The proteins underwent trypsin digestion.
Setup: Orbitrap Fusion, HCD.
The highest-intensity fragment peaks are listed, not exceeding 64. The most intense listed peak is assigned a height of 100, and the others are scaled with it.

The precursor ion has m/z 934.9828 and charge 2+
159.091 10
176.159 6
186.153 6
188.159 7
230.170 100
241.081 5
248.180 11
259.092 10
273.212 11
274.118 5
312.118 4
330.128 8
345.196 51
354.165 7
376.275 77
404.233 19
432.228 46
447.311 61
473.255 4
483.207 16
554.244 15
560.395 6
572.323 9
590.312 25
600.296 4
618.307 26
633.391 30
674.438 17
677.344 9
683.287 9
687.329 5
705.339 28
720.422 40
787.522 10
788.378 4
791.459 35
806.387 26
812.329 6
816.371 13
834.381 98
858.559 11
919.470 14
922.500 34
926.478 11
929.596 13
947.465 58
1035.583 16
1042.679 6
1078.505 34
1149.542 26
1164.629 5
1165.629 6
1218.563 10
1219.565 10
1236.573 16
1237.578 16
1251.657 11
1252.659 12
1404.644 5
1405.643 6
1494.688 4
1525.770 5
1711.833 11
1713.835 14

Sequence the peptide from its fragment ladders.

At charge 2+, a precursor m/z of 934.9828 gives a neutral mass of 1867.951 Da.

y ions, from the C-terminus, starting at water plus a proton (19.018):
y1 376.275: +357.257 = K(+229.16)
y2 447.311: +71.036 = A
y3 633.391: +186.080 = W
y4 720.422: +87.031 = S
y5 791.459: +71.037 = A
y6 922.500: +131.041 = M
y7 1035.583: +113.083 = L/I
y8 1164.629: +129.046 = E
y9 1251.657: +87.028 = S
Mass difference, last y ion to MH+: 617.30 = an open gap

b ions: N-terminus first, starting mass one proton (1.007):
b1 345.196: +344.189 = D with the terminal +229.16
b2 432.228: +87.032 = S
b3 618.307: +186.079 = W
b4 705.339: +87.032 = S
b5 834.381: +129.042 = E
b6 947.465: +113.084 = L/I
b7 1078.505: +131.040 = M
b8 1149.542: +71.037 = A
b9 1236.573: +87.031 = S
Going from the last b ion to the whole peptide (MH+ minus water): 614.37 = an open gap

Match = (tmt)-DSWSEIMASWAK(tmt), mass (calc.) = 1867.954 Da. The steps do not tell L from I, so the letters chosen there are not shown by the ladders.

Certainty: very strong, 99%
Explained peaks:
m/z 159.091: imm. W
m/z 230.170: whole tag
m/z 274.118: int. SW
m/z 345.196: b1
m/z 376.275: y1
m/z 404.233: a2
m/z 432.228: b2
m/z 447.311: y2
m/z 590.312: a3
m/z 600.296: b3-H2O
m/z 618.307: b3
m/z 633.391: y3
m/z 677.344: a4
m/z 687.329: b4-H2O
m/z 705.339: b4
m/z 720.422: y4
m/z 791.459: y5
m/z 806.387: a5
m/z 816.371: b5-H2O
m/z 834.381: b5
m/z 919.470: a6
m/z 922.500: y6
m/z 947.465: b6
m/z 1035.583: y7
m/z 1078.505: b7
m/z 1149.542: b8
m/z 1164.629: y8
m/z 1165.629: y8 isotope
m/z 1218.563: b9-H2O
m/z 1219.565: b9-H2O isotope
m/z 1236.573: b9
m/z 1237.578: b9 isotope
m/z 1251.657: y9
m/z 1252.659: y9 isotope
m/z 1404.644: b10-H2O
m/z 1405.643: b10-H2O isotope